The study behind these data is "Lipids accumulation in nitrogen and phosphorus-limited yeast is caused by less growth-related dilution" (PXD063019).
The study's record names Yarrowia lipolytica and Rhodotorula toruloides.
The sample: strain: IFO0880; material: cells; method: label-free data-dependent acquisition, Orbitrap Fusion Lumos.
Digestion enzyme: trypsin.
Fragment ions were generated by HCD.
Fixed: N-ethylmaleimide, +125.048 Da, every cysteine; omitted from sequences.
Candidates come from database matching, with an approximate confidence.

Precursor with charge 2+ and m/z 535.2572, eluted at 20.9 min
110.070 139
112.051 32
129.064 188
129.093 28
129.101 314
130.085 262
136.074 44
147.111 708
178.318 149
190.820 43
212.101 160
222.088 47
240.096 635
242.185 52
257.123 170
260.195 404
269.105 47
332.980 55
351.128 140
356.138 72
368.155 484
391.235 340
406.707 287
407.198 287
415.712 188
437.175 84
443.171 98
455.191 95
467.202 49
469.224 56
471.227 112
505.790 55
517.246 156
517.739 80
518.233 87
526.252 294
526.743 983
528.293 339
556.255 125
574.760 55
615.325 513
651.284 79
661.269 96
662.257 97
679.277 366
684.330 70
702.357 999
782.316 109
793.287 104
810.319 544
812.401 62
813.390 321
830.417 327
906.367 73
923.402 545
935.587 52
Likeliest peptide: (-17.03)-QQQSSHMLK
Estimated probability: 99%
Modified residues: cyclisation to pyroglutamate on the N-terminus
Formula: C44H72N14O15S
Calculated monoisotopic mass: 1068.5022 Da
Precursor mass error: -2.2 ppm
Matched intensity: 90%
Bond coverage: 7 of 8
Observed mass: 1068.500 Da
Residues the ladder does not order: Q1-Q2
Explained peaks: [(110.070, "H immonium"), (129.101, "y1-H2O"), (130.085, "y1-NH3"), (147.111, "y1"), (212.101, "a2"), (222.088, "b2-H2O"), (240.096, "b2"), (242.185, "y2-H2O"), (257.123, "QQ internal"), (260.195, "y2"), (269.105, "HM internal"), (351.128, "b3-NH3"), (356.138, "SHM internal"), (368.155, "b3"), (391.235, "y3"), (406.707, "y7-H2O^2+"), (407.198, "y7-NH3^2+"), (415.712, "y7^2+"), (437.175, "b4-H2O"), (443.171, "SSHM internal"), (455.191, "b4"), (469.224, "SHML internal"), (471.227, "y8-NH3^2+"), (526.252, "parent-H2O^2+"), (526.743, "parent-NH3^2+"), (528.293, "y4"), (615.325, "y5"), (651.284, "a6"), (661.269, "b6-H2O"), (662.257, "b6-NH3"), (679.277, "b6"), (702.357, "y6"), (782.316, "a7"), (793.287, "b7-NH3"), (810.319, "b7"), (812.401, "y7-H2O"), (813.390, "y7-NH3"), (830.417, "y7"), (906.367, "b8-NH3"), (923.402, "b8")]